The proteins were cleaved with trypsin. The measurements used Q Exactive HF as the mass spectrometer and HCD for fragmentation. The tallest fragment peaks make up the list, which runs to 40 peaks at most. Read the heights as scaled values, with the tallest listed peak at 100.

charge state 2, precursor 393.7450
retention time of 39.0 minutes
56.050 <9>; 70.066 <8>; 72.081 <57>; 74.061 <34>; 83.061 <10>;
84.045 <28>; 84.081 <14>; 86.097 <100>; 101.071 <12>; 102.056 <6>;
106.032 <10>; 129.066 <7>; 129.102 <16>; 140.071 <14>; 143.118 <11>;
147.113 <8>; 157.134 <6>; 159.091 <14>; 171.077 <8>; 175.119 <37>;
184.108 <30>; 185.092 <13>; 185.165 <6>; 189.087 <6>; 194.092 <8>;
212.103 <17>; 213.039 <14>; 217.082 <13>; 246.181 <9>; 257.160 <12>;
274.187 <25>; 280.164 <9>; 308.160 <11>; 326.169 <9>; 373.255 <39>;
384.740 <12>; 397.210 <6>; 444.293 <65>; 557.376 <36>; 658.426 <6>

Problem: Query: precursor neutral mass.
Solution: The calculation (m/z − 1.00728) × 2 returns 785.475 Da.

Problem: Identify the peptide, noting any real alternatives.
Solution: QTLAVVR [99%]

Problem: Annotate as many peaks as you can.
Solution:
ion	m/z
immonium V	72.081
immonium T	74.061
immonium Q-NH3	84.045
immonium L/I	86.097
a1	101.071
y1	175.119
b2-H2O	212.103
y2-NH3	257.160
y2	274.187
b3-NH3	326.169
y3	373.255
prec-H2O²⁺	384.740
b4-NH3	397.210
y4	444.293
y5	557.376
y6	658.426

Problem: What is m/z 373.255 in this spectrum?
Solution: m/z 373.255 is labelled y3, which refers to the last 3 residues (VVR), charge 1+.

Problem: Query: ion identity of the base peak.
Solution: At m/z 86.097 the ion is immonium L/I, which denotes the immonium ion of leucine or isoleucine.

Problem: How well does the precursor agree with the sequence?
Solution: The expected m/z is 393.7452, making the error -0.6 ppm.

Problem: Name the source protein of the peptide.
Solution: May have tRNA amino acid amidase activity (YqeY) (R53137_KAKDMLNK_00095, A0ABN9YJ64), residues 21 to 27; it is shared, with other genes numbering 1.